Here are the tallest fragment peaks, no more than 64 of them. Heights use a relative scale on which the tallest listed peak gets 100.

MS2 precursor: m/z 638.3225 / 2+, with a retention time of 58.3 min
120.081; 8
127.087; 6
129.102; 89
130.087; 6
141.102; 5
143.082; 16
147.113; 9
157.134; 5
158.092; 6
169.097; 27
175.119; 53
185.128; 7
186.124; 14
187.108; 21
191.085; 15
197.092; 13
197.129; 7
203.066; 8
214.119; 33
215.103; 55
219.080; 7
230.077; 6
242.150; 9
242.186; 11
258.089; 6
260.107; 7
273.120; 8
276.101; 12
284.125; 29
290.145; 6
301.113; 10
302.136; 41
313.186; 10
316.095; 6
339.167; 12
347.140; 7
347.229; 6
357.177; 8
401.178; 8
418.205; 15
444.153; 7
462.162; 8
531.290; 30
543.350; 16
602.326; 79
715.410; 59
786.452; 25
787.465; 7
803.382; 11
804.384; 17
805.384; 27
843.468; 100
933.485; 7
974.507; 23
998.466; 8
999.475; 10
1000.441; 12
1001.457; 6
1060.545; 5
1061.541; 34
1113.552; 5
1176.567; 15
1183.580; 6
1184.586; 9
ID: VDSMGAIALQDR
Est. probability: 0.99
Mass error: +1.2 ppm
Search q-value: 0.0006
Observed mass: 1274.630 Da
Fragment annotation:
120.081; 8 "n/a"
127.087; 6 "n/a"
129.102; 89 "n/a"
130.087; 6 "n/a"
141.102; 5 "n/a"
143.082; 16 "n/a"
147.113; 9 "n/a"
157.134; 5 "internal AI-CO"
158.092; 6 "y1-NH3"
169.097; 27 "n/a"
175.119; 53 "y1"
185.128; 7 "internal AI"
186.124; 14 "n/a"
187.108; 21 "a2"
191.085; 15 "internal SM-CO"
197.092; 13 "b2-H2O"
197.129; 7 "n/a"
203.066; 8 "internal DS"
214.119; 33 "n/a"
215.103; 55 "b2"
219.080; 7 "internal SM"
230.077; 6 "n/a"
242.150; 9 "internal LQ"
242.186; 11 "n/a"
258.089; 6 "internal SMG-H2O"
260.107; 7 "internal MGA"
273.120; 8 "y2-NH3"
276.101; 12 "internal SMG"
284.125; 29 "b3-H2O"
290.145; 6 "y2"
301.113; 10 "n/a"
302.136; 41 "b3"
313.186; 10 "internal ALQ"
316.095; 6 "n/a"
339.167; 12 "n/a"
347.140; 7 "internal SMGA"
347.229; 6 "n/a"
357.177; 8 "internal LQD"
401.178; 8 "y3-NH3"
418.205; 15 "y3"
444.153; 7 "n/a"
462.162; 8 "n/a"
531.290; 30 "y4"
543.350; 16 "n/a"
602.326; 79 "y5"
715.410; 59 "y6"
786.452; 25 "y7"
787.465; 7 "n/a"
803.382; 11 "n/a"
804.384; 17 "n/a"
805.384; 27 "n/a"
843.468; 100 "y8"
933.485; 7 "n/a"
974.507; 23 "y9"
998.466; 8 "n/a"
999.475; 10 "n/a"
1000.441; 12 "n/a"
1001.457; 6 "n/a"
1060.545; 5 "n/a"
1061.541; 34 "y10"
1113.552; 5 "n/a"
1176.567; 15 "y11"
1183.580; 6 "n/a"
1184.586; 9 "n/a"

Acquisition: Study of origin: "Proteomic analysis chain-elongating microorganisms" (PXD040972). Enzyme used for proteolysis: trypsin. Peptides were fragmented with HCD and the spectra were recorded on Q Exactive.